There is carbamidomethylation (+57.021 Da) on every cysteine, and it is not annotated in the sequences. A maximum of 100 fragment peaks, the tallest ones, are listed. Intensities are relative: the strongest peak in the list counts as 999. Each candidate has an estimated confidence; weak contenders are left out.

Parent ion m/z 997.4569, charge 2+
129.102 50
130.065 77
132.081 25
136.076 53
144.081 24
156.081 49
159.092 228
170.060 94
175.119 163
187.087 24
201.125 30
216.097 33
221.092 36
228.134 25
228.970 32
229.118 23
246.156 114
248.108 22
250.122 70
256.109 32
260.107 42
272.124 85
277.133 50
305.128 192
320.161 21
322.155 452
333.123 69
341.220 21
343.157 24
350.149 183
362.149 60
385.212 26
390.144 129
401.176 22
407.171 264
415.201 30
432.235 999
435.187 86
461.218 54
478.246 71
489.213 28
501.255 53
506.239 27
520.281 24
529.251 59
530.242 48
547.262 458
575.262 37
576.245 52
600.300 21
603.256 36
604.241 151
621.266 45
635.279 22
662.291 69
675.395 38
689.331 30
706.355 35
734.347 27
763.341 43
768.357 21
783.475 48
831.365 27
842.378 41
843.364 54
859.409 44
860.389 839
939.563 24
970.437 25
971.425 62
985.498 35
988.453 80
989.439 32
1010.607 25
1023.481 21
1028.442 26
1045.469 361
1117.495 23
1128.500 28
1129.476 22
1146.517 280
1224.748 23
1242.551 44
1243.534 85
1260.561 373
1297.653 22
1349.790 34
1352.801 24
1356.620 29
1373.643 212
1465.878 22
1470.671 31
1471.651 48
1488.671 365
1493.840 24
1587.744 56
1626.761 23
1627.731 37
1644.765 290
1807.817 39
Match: WYGVDLNTGQPTDN(deam)WAR [almost certain]
Modifications: deamidation on N14
Chemical formula: C89H124N24O29
Monoisotopic mass: 1992.8966 Da
Mass error: +1.3 ppm
Share of listed intensity explained: 77%
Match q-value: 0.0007
Precursor neutral mass: 1992.899 Da
Residues whose order the peaks leave open: none
Peak identities:
mz,ion
432.235,y3
860.389,y7
547.262,y4
322.155,a2
1260.561,y11
1488.671,y13
1045.469,y9
1644.765,y15
1146.517,y10
407.171,b3
159.092,imm(W)
1373.643,y12
350.149,b2
175.119,y1
246.156,y2
435.187,internal YGVD
272.124,internal GVD
1243.534,y11-NH3
988.453,y8
478.246,a4
662.291,y5
971.425,y8-NH3
529.251,y4-H2O
1587.744,y14
843.364,y7-NH3
136.076,imm(Y)
1471.651,y13-NH3
621.266,b5
1242.551,y11-H2O
763.341,y6
842.378,y7-H2O
1807.817,y16
1627.731,y15-NH3
221.092,internal YG
603.256,b5-H2O
706.355,a6
216.097,internal NT
989.439,b9-NH3
1470.671,y13-H2O
201.125,internal DL-CO
1356.620,y12-NH3
1128.500,y10-H2O
506.239,b4
831.365,b7-NH3
734.347,b6
1028.442,y9-NH3
228.134,internal LN
970.437,y8-H2O
1117.495,b10-NH3
229.118,internal DL
1626.761,y15-H2O
401.176,internal NTGQ
320.161,internal YGV

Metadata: The sample: organism: Metallosphaera javensis; material: whole cells; treatment: none (host monoculture). Protease used: trypsin. Spectra from Orbitrap Exploris 480, fragmentation method HCD.